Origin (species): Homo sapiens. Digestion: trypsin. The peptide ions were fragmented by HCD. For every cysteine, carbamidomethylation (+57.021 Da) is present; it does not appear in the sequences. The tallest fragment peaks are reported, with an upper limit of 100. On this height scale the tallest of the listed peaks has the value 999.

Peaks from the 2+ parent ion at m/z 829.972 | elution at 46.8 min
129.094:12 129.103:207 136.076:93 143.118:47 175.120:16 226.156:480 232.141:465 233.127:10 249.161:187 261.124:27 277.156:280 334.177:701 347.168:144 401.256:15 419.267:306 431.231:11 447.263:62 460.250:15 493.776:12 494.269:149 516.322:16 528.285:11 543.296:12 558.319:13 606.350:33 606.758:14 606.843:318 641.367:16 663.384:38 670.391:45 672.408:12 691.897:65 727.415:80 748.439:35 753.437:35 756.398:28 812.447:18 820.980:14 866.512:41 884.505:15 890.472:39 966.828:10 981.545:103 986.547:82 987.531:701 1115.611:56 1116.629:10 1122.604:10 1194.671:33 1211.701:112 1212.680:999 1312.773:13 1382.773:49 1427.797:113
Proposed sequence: YLGIPKPYGPIIN(deam)GR 99%
Chemical formula: C79H123N19O20; Theoretical neutral mass: 1657.9192 Da; Neutral mass: 1657.929 Da; Stretches of unproven order: P10-I11
Peaks accounted for: 136.076 is Imm-Y; 175.120 is y1; 226.156 is int. PK; 232.141 is y2; 249.161 is a2; 261.124 is int. PY; 277.156 is b2; 334.177 is b3; 347.168 is y3; 419.267 is a4; 431.231 is int. YGPI; 447.263 is b4; 460.250 is y4; 494.269 is y9++; 528.285 is int. PYGPI; 543.296 is int. PKPYG; 558.319 is y10++; 606.843 is y11++; 641.367 is int. PYGPII; 663.384 is y12++; 670.391 is y6; 672.408 is b6; 691.897 is y13++; 727.415 is y7; 748.439 is y14++; 890.472 is y8; 987.531 is y9; 1212.680 is y11; 1312.773 is b12; 1382.773 is y13; 1427.797 is b13